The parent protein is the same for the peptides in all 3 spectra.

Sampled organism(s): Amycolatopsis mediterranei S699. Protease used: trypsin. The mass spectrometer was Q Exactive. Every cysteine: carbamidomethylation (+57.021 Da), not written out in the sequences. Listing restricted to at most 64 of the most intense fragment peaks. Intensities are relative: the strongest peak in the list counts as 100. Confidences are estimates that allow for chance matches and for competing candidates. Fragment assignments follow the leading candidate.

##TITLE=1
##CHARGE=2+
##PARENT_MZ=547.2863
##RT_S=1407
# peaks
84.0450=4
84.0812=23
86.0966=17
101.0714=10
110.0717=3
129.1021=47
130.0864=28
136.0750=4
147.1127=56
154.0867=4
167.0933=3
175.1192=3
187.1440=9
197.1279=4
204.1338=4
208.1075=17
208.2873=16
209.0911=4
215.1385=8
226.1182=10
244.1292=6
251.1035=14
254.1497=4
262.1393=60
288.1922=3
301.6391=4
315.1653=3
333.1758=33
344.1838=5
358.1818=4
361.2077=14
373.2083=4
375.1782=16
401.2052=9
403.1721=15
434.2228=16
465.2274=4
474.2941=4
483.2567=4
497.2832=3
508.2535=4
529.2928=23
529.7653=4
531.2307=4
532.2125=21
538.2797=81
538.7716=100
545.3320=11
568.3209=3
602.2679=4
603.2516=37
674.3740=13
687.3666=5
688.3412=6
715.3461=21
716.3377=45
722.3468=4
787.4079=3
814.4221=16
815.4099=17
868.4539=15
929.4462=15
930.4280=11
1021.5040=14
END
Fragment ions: 147.1127 y1+, 262.1393 y2+, 361.2077 y3+, 474.2941 y4+, 545.3320 y5+, 674.3740 y6+, 868.4539 y8+, 483.2567 y9++, 226.1182 b2+, 129.1021 y1-H2O+, 130.0864 y1-NH3+, 244.1292 y2-H2O+, 344.1838 y3-NH3+, 208.1075 b2-H2O+, 209.0911 b2-NH3+, 403.1721 b4-NH3+, 531.2307 b5-H2O+, 532.2125 b5-NH3+, 602.2679 b6-H2O+, 603.2516 b6-NH3+, 301.6391 b6-H2O++, 715.3461 b7-H2O+, 716.3377 b7-NH3+, 358.1818 b7-H2O++, 814.4221 b8-H2O+, 815.4099 b8-NH3+, 929.4462 b9-H2O+, 930.4280 b9-NH3+, 465.2274 b9-H2O++, 101.0714 a1+, 538.2797 prec-H2O++, 538.7716 prec-NH3++, 84.0450 E-H2O immonium, 84.0812 K-NH3 immonium, 86.0966 L/I immonium, 110.0717 H immonium
Matches:
1. QPGHEALVDK (prob. 0.99)

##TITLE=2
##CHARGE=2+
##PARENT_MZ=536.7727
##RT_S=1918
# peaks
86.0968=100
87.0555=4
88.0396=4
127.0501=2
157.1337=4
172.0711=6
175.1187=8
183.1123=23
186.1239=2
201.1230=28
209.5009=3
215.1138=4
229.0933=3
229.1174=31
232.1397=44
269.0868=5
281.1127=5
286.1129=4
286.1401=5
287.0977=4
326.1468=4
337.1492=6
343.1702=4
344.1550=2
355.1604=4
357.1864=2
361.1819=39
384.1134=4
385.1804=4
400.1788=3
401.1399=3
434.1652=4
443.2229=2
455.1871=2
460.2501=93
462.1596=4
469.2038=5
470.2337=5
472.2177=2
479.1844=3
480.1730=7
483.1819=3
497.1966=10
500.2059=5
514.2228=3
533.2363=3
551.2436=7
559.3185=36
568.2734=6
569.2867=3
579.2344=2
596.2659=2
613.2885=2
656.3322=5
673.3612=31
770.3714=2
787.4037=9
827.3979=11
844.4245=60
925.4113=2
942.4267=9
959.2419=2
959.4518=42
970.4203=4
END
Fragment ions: 175.1187 y1+, 232.1397 y2+, 361.1819 y3+, 460.2501 y4+, 559.3185 y5+, 673.3612 y6+, 787.4037 y7+, 844.4245 y8+, 959.4518 y9+, 229.1174 b2+, 286.1401 b3+, 400.1788 b4+, 514.2228 b5+, 613.2885 b6+, 215.1138 y2-NH3+, 343.1702 y3-H2O+, 344.1550 y3-NH3+, 443.2229 y4-NH3+, 656.3322 y6-NH3+, 770.3714 y7-NH3+, 827.3979 y8-NH3+, 942.4267 y9-NH3+, 497.1966 b5-NH3+, 596.2659 b6-NH3+, 201.1230 a2+, 172.0711 internal GN, 229.0933 internal NN, 286.1129 internal GNN, 287.0977 internal DGN, 385.1804 internal GNNV, 401.1399 internal DGNN, 86.0968 L/I immonium, 87.0555 N immonium, 88.0396 D immonium
Matches:
1. LDGNNVVEGR (prob. 0.99)

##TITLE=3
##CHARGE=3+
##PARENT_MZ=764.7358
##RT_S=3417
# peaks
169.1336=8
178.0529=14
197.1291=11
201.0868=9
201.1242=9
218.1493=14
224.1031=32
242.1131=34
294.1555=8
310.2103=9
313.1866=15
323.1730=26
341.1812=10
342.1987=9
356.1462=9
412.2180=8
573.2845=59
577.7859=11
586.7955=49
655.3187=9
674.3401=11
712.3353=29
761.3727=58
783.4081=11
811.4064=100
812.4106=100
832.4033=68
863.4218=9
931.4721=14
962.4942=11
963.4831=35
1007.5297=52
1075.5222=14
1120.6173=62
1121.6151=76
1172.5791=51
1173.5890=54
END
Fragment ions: 218.1493 y2+, 573.2845 y5+, 674.3401 y6+, 761.3727 y7+, 832.4033 y8+, 931.4721 y9+, 1075.5222 y11+, 1172.5791 y12+, 586.7955 y12++, 655.3187 b6+, 712.3353 b7+, 811.4064 b8+, 1007.5297 b10+, 1120.6173 b11+, 577.7859 y12-H2O++, 201.1242 a2+, 783.4081 a8+, 169.1336 internal VP-CO, 197.1291 internal VP, 201.0868 internal EA, 224.1031 internal PGS-H2O, 242.1131 internal PGS, 294.1555 internal HGV, 310.2103 internal PVL, 341.1812 internal PGSV, 356.1462 internal PEE, 412.2180 internal PGSVA, 812.4106 b8+ M+1, 1121.6151 b11+ M+1, 1173.5890 y12+ M+1
Matches:
1. DLFAAHGVPVLPGSVASTPEEAK (prob. 0.99)

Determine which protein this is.
Succinate--CoA ligase [ADP-forming] subunit beta (sucC, A0A9R0NRH5).

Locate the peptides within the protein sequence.
DLFAAHGVPVLPGSVASTPEEAK (10-32), QPGHEALVDK (218-227), LDGNNVVEGR (348-357).

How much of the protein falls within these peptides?
Residue count: 43 covered of 389 total (11%).